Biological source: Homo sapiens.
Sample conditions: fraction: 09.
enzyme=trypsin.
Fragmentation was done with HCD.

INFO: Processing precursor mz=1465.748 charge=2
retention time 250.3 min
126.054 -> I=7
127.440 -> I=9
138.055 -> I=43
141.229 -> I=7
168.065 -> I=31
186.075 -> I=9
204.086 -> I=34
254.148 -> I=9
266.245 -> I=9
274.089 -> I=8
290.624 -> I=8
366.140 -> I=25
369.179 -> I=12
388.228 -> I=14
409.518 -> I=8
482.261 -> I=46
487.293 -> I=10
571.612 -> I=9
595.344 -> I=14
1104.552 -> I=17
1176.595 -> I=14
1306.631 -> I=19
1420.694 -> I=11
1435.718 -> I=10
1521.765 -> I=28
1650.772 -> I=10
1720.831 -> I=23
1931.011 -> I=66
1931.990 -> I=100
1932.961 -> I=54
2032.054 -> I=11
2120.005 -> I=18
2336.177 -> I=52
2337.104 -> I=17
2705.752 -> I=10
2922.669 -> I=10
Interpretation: IDGPVISESTPIAETIMASSNESLVVNR at M+1 (good)
Chemical formula: C124H209N33O46S; Explained intensity: 29%; Backbone bonds with an ion: 9 of 27; From protein: Lamina-associated polypeptide 2, isoforms beta/gamma (TMPO, P42167); Residues: 270-297; Organism: Homo sapiens; Observed mass: 2929.481 Da (M+1 peak); Residues whose order the peaks leave open: I1-V5, S7-S9, P11-I12, A13-I16, M17-A18, S19-L24, V26-R28
Peak annotations:
GPV internal	254.148
y3	388.228
b5	482.261
y4	487.293
b6	595.344
y10	1104.552
y12	1306.631
y16	1720.831
y18	1931.011
y19	2032.054